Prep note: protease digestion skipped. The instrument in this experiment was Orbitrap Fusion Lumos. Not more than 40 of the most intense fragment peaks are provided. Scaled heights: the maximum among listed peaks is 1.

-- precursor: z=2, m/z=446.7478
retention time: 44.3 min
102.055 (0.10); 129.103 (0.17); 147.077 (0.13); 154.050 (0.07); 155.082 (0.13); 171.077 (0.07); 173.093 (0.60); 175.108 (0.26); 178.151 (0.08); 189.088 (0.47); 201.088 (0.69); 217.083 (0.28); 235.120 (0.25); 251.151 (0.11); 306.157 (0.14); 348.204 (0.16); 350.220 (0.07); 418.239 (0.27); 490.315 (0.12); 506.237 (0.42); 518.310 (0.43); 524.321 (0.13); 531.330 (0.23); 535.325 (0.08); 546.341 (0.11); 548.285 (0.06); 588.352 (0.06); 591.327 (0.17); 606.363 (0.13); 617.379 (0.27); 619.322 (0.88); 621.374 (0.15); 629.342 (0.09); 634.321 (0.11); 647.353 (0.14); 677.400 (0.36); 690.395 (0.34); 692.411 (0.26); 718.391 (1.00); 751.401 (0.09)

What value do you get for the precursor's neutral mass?
Result 891.481 Da; calc: (m/z − 1.00728) × 2.

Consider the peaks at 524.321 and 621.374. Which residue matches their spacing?
Delta = 97.053; match: proline (P) (residue mass 97.053).

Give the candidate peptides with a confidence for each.
AEAPHIVVG - very high, 99%

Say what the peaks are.
175.108 = y2; 524.321 = y5; 621.374 = y6; 692.411 = y7; 201.088 = b2; 506.237 = b5; 619.322 = b6; 718.391 = b7; 173.093 = a2; 591.327 = a6; 690.395 = a7; 235.120 = PH internal; 251.151 = HI internal; 306.157 = APH internal; 348.204 = PHI internal; 350.220 = HIV internal; 546.341 = PHIVV internal; 102.055 = imm E

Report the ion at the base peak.
m/z 718.391 is identified as b7, representing the first 7 residues (AEAPHIV), charge 1+.

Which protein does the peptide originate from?
Eukaryotic initiation factor 4A-II (EIF4A2, Q14240), residues 150 to 158.

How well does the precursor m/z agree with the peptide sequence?
The m/z calculates to 446.7480, so the error is -0.4 ppm.